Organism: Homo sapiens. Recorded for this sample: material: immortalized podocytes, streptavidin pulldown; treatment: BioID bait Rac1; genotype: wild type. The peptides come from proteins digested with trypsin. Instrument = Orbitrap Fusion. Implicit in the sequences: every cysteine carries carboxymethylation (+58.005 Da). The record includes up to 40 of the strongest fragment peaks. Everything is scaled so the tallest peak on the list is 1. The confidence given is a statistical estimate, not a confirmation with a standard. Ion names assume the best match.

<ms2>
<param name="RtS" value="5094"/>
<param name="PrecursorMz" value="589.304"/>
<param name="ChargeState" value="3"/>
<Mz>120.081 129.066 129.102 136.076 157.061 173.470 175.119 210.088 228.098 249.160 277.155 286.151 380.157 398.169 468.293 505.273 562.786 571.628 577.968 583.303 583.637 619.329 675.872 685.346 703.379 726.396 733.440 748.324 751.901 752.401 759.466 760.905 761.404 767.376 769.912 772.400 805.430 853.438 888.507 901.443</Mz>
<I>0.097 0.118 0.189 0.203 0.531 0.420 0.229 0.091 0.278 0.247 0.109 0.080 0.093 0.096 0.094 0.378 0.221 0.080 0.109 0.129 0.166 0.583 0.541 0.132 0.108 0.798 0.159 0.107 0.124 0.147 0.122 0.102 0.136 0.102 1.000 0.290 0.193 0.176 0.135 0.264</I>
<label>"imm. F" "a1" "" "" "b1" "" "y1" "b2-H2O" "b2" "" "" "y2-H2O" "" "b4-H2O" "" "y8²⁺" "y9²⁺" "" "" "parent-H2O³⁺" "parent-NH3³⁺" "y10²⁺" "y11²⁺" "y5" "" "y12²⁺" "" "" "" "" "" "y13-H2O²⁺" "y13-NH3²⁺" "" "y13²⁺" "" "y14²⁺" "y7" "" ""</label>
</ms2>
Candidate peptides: {"[+27.9949]-QASTLIDRPAPHFER": 0.85}
Explained intensity: 66%
Bond coverage: 10 of 14
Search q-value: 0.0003
Protein's organism: Homo sapiens
Neutral mass: 1764.890 Da
Residues whose order the peaks leave open: P9-A10, P11-E14